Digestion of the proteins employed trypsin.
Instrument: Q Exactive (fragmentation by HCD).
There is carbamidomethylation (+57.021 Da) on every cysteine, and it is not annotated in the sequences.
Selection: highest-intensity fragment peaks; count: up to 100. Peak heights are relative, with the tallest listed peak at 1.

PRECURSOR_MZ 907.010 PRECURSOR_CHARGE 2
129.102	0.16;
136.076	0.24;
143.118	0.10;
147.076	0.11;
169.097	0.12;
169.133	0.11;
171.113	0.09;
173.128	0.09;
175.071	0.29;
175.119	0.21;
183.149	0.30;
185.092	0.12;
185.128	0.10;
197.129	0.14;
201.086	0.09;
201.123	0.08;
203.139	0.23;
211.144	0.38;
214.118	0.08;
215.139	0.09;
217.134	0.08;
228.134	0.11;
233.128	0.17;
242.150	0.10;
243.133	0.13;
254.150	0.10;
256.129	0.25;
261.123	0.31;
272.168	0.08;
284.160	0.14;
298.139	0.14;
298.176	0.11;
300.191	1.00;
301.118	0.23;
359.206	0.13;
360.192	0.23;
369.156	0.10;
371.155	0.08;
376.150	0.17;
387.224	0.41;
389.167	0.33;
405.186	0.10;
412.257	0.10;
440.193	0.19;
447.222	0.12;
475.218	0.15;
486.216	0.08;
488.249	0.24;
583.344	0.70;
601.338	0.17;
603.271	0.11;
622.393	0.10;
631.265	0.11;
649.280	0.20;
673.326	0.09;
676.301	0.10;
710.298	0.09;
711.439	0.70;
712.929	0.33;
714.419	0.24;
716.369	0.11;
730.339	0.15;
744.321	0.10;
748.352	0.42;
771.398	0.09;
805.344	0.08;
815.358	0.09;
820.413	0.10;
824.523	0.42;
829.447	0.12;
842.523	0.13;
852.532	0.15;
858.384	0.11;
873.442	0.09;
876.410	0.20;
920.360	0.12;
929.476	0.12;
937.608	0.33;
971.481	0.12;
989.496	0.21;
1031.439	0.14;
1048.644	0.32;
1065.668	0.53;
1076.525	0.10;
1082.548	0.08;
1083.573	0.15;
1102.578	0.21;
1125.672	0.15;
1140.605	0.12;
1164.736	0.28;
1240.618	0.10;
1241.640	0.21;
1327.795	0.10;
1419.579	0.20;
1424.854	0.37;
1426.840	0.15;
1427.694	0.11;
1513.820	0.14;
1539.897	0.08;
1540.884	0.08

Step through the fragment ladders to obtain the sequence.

The precursor is at m/z 907.010, its charge is 2+, and its neutral mass is 1812.005 Da.

y series | from C-terminus | start H2O + H+ (19.018):
y2 203.139: +184.121 = a gap, perhaps A + L/I
y3 300.191: +97.052 = P
y4 387.224: +87.033 = S
y6 583.344: +196.120 = a gap, perhaps P + V
y7 711.439: +128.095 = K
y8 824.523: +113.084 = L/I
y9 937.608: +113.085 = L/I
y10 1065.668: +128.060 = Q
y11 1164.736: +99.068 = V
y12 1327.795: +163.059 = Y
y13 1424.854: +97.059 = P
Last y ion to MH+: 388.16 = an unresolved gap

b series, read from the N-terminus, beginning at a proton (1.007):
b2 175.071: +174.064 = tentatively S + S
b4 389.167: +214.096 = a gap, perhaps D + V
b5 486.216: +97.049 = P
b6 649.280: +163.064 = Y
b7 748.352: +99.072 = V
b8 876.410: +128.058 = Q
b9 989.496: +113.086 = L/I
b10 1102.578: +113.082 = L/I
b? 1513.820: +411.242 = an unresolved gap
Delta mass, final b ion to full peptide (MH+ minus water): 281.18 = an unresolved gap

Partial sequence: <174.064><214.096>PYVQLLK<196.120>SP<184.121>. I and L are not distinguished.

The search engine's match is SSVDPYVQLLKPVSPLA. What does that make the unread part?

SS accounts for the 174.064 gap (calc. 174.064).
VD accounts for the 214.096 gap (calc. 214.095).
PV accounts for the 196.120 gap (calc. 196.121).
LA accounts for the 184.121 gap (calc. 184.121).
Whole peptide: calculated 1812.003 Da, measured 1812.005.

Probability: 0.99
What each peak is: [(136.08, "immonium Y"), (147.08, "a2"), (169.13, "int(PV-CO)"), (175.07, "b2"), (183.15, "int(PL-CO)"), (185.09, "int(SP)"), (185.13, "y2-H2O"), (197.13, "int(PV)"), (203.14, "y2"), (211.14, "int(PL)"), (228.13, "int(VQ)"), (233.13, "int(PY-CO)"), (242.15, "int(QL)"), (256.13, "b3-H2O"), (261.12, "int(PY)"), (284.16, "int(PVS)"), (298.18, "int(SPL)"), (300.19, "y3"), (360.19, "int(PYV)"), (371.16, "b4-H2O"), (376.15, "int(DPY)"), (387.22, "y4"), (389.17, "b4"), (412.26, "int(KPVS)"), (475.22, "int(VDPY)"), (486.22, "b5"), (488.25, "int(PYVQ)"), (583.34, "y6"), (601.34, "int(PYVQL)"), (649.28, "b6"), (711.44, "y7"), (712.93, "y13 2+"), (714.42, "int(PYVQLL)"), (730.34, "b7-H2O"), (748.35, "b7"), (824.52, "y8"), (876.41, "b8"), (937.61, "y9"), (971.48, "b9-H2O"), (989.50, "b9"), (1048.64, "y10-NH3"), (1065.67, "y10"), (1102.58, "b10"), (1164.74, "y11"), (1327.80, "y12"), (1424.85, "y13"), (1513.82, "b14")]